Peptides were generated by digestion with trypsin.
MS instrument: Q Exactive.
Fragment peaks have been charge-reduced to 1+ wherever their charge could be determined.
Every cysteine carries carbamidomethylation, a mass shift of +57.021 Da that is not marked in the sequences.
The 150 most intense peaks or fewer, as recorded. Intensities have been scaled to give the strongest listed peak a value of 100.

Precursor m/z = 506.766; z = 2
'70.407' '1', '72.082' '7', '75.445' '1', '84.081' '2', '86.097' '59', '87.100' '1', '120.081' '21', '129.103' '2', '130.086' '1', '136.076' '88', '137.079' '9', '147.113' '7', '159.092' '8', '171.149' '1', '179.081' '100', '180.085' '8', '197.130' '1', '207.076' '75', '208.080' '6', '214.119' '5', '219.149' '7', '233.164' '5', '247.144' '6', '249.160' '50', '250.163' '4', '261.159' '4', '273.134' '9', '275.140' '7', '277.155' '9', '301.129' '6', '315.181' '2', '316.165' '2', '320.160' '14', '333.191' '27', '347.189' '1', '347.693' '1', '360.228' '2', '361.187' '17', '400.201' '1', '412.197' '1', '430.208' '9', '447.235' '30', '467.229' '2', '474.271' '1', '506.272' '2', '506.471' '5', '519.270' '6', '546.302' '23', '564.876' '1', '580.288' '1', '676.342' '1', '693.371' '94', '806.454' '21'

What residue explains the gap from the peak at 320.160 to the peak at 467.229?
The residue mass of phenylalanine (F) is 147.068, which matches the gap of 147.069.

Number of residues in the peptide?
Residues: 7.

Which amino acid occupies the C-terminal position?
That is lysine (K).

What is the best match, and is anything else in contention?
{"(+43.01)-YIFVNWK": "good"}

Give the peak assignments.
V immonium: 72.082
K-NH3 immonium: 84.081
L/I immonium: 86.097
L/I immonium iso1: 87.100
F immonium: 120.081
y1-H2O: 129.103
y1-NH3: 130.086
Y immonium: 136.076
Y immonium iso1: 137.079
y1: 147.113
W immonium: 159.092
a1: 179.081
a1 iso1: 180.085
b1: 207.076
b1 iso1: 208.080
internal-VN: 214.119
internal-FV-CO: 219.149
internal-IF-CO: 233.164
internal-FV: 247.144
internal-IF: 261.159
internal-NW-CO: 273.134
internal-NW: 301.129
y2-H2O: 315.181
y2-NH3: 316.165
b2: 320.160
y2: 333.191
y5²⁺: 347.189
internal-IFV: 360.228
internal-FVN: 361.187
internal-VNW: 400.201
y3-NH3: 430.208
y3: 447.235
b3: 467.229
internal-IFVN: 474.271
y4: 546.302
y5-NH3: 676.342
y5: 693.371
y6: 806.454